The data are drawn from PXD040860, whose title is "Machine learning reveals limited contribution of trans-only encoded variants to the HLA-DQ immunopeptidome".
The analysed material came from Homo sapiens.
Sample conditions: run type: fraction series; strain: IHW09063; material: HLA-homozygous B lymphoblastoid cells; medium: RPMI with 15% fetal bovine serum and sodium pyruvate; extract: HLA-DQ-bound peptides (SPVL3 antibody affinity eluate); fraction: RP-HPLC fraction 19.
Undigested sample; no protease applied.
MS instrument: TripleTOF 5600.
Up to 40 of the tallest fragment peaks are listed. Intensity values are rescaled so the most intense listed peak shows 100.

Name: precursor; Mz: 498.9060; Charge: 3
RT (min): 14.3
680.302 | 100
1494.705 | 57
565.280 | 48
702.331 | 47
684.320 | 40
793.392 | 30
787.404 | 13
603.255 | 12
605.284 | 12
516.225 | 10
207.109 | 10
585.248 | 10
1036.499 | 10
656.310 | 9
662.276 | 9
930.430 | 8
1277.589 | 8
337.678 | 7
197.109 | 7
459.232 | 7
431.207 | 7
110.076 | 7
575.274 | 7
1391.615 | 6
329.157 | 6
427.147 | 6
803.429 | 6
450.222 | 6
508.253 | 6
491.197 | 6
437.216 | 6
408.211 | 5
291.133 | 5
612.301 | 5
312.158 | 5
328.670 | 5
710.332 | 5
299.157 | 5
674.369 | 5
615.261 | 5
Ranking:
1. SFSHGSVIDGRFEG, probability 99%
Mods: none
Chemical formula: C65H95N19O22
Intensity explained: 73%
Bond coverage: 8 of 13
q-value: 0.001
Species: Homo sapiens
Precursor neutral mass: 1493.696 Da
Residues the ladder does not order: S1-H4, R11-E13
Fragment matches:
* 207.109 = a2
* 329.157 = DGR internal
* 408.211 = b8++
* 508.253 = y4
* 516.225 = b5
* 565.280 = y5
* 585.248 = b6-H2O
* 603.255 = b6
* 662.276 = y6-H2O
* 680.302 = y6
* 684.320 = b7-H2O
* 702.331 = b7
* 710.332 = b13++
* 793.392 = y7
* 930.430 = b9
* 1036.499 = y10
* 1494.705 = prec